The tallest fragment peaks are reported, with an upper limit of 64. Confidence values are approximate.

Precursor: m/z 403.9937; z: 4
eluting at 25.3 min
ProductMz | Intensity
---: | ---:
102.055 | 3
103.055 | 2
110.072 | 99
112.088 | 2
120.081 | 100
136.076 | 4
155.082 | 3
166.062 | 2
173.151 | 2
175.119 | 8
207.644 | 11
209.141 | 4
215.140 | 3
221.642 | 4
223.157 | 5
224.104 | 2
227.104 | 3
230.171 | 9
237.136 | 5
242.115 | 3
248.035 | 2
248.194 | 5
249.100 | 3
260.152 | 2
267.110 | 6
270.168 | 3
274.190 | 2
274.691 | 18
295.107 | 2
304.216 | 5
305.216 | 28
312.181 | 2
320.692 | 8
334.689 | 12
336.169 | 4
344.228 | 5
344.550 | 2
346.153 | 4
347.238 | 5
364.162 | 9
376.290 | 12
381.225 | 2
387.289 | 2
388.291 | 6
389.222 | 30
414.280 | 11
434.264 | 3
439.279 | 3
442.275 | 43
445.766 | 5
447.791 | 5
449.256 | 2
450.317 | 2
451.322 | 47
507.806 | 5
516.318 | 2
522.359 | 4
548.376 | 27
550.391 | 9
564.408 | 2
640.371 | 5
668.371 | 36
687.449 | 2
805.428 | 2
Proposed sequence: (tmtpro)-HPEHIFPK(tmtpro)
P(correct): 99%
Formula: C64[13C]14H119N15[15N]4O17 | Explained intensity: 70% | Bonds covered: 6 of 7 | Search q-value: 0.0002 | Protein's organism: Mus musculus | Observed mass: 1611.946 Da
Identified fragments:
ion	m/z
Imm-E	102.055
Imm-H	110.072
Imm-F	120.081
b1++	221.642
PE internal	227.104
EH-H2O internal	249.100
EH internal	267.110
b2++	270.168
y2++	274.691
intact tag	305.216
b3++	334.689
PEH-H2O internal	346.153
PEH internal	364.162
a1	414.280
b1	442.275
y1	451.322
y2	548.376
a3	640.371
b3	668.371
b4	805.428

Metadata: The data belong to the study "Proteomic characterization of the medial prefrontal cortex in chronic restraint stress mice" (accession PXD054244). Sample: Mus musculus. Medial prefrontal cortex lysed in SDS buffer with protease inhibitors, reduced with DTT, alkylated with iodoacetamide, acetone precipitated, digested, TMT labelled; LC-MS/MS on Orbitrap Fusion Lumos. Digestion enzyme: trypsin. The mass spectrometer was Orbitrap Fusion Lumos.